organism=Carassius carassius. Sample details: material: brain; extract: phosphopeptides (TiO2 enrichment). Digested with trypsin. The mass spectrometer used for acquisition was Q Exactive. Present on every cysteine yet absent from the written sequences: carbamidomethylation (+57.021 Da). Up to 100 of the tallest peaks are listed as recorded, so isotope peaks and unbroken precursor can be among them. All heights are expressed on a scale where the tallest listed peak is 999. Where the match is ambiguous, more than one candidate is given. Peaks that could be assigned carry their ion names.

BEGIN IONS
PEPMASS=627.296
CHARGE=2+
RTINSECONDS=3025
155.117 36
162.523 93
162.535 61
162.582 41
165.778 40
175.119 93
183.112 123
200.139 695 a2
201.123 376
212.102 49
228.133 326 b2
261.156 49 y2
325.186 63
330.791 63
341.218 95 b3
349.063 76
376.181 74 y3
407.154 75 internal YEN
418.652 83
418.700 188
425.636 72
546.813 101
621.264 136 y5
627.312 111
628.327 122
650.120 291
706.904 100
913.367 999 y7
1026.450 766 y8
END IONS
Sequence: NLIYENMDNK
Confidence: high, 98%
Other candidates: none in contention
Elemental formula: C53H84N14O19S; Neutral mass: 1252.577 Da; Order not fixed by the main ion series: N1-L2, Y4-E5, N6-M7, N9-K10